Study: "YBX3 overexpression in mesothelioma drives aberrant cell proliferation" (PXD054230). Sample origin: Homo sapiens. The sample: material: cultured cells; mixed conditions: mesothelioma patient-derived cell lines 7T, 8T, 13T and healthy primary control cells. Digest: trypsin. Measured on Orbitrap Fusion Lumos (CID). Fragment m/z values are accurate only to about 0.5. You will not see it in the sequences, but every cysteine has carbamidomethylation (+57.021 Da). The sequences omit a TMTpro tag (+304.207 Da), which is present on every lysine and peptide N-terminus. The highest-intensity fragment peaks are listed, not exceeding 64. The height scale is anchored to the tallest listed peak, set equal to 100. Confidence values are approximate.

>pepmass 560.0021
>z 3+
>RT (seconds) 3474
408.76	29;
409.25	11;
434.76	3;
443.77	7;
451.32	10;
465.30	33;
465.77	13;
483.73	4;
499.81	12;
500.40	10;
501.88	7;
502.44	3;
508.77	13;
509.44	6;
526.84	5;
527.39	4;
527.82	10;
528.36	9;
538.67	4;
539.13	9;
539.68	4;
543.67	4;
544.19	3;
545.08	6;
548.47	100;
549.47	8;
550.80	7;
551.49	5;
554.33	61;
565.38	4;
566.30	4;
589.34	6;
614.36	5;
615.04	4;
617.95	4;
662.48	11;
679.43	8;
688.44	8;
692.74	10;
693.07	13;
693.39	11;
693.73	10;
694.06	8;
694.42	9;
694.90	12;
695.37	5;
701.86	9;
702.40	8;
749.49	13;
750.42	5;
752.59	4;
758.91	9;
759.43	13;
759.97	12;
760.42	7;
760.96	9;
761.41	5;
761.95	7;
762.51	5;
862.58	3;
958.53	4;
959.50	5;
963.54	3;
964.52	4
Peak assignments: {"451.32": "y1", "548.47": "y2", "662.48": "y3", "749.49": "y4", "862.58": "y5", "589.34": "b2", "688.44": "b3", "408.76": "b4 2+", "465.30": "b5 2+", "508.77": "b6 2+", "554.33": "precursor-H2O 3+", "549.47": "y2 M+1", "750.42": "y4 M+1"}
Sequences that fit:
1) FHVQLSNPK: 99%
PTMs: only the fixed ones; Molecular formula: C65[13C]14H126N16[15N]4O19; Calculated monoisotopic mass: 1676.9859 Da; Source protein: Integrin beta-4 (ITGB4, P16144); Position in protein: 1079-1087; Precursor neutral mass: 1676.984 Da; Order not fixed by the main ion series: F1-H2